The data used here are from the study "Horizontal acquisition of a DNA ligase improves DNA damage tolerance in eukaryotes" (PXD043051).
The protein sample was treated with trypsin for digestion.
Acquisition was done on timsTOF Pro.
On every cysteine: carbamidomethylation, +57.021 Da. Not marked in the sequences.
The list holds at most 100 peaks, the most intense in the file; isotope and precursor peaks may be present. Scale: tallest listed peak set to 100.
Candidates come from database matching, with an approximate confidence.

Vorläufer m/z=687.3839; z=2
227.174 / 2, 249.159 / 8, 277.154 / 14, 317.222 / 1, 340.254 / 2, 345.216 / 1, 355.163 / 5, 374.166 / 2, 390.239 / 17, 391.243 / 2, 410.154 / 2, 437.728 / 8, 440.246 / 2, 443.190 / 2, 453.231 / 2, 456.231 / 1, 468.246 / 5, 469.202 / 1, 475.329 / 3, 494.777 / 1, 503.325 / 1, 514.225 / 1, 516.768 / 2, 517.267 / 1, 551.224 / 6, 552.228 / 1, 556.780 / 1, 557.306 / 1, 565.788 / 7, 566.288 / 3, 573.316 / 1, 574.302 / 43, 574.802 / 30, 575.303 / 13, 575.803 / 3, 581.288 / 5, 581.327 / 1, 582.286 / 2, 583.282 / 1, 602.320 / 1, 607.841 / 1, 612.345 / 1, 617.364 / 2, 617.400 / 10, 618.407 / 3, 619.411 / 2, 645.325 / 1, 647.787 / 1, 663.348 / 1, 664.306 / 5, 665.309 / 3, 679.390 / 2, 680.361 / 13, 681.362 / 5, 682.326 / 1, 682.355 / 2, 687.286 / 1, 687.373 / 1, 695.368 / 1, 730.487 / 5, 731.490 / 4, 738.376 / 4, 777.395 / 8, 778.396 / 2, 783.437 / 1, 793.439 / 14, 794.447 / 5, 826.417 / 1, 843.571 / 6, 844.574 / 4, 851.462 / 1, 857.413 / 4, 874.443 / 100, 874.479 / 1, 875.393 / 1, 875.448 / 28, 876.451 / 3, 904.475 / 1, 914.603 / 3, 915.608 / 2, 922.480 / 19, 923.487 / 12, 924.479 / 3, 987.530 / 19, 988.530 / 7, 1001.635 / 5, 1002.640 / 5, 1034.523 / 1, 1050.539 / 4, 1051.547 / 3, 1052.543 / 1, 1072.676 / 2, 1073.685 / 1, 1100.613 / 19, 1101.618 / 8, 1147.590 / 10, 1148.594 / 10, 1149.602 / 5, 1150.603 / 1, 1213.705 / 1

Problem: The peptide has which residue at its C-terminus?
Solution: Arginine, i.e. R.

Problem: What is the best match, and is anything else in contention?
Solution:
  IIPQEIVQMFR (99%)

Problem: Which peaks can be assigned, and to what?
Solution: 574.302: y9^2+, 574.802: y9^2+ isotope, 922.480: y7, 793.439: y6, 575.303: y9^2+ 2nd isotope, 680.361: y5, 923.487: y7 isotope, 1147.590: y9, 1148.594: y9 isotope, 565.788: y9-NH3^2+, 681.362: y5 isotope, 1149.602: y9 2nd isotope, 468.246: int. IPQE, 794.447: y6 isotope, 355.163: int. PQE, 581.288: y4, 1050.539: y8, 566.288: y9-NH3^2+ isotope, 1051.547: y8 isotope, 575.803: y9^2+ 3rd isotope, 516.768: y8-H2O^2+, 453.231: y3, 582.286: y4 isotope, 227.174: b2, 581.327: b5, 517.267: y8-H2O^2+ isotope, 695.368: int. PQEIVQ, 1052.543: y8 2nd isotope, 904.475: y7-H2O, 1150.603: y9 3rd isotope

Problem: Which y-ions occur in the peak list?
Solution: y3, y4, y5, y6, y7, y8 and y9.

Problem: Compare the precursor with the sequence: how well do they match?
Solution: Calculated m/z 687.3841 implies an error of -0.3 ppm.

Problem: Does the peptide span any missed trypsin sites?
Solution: The peptide contains none.

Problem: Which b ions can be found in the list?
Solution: b2 and b5.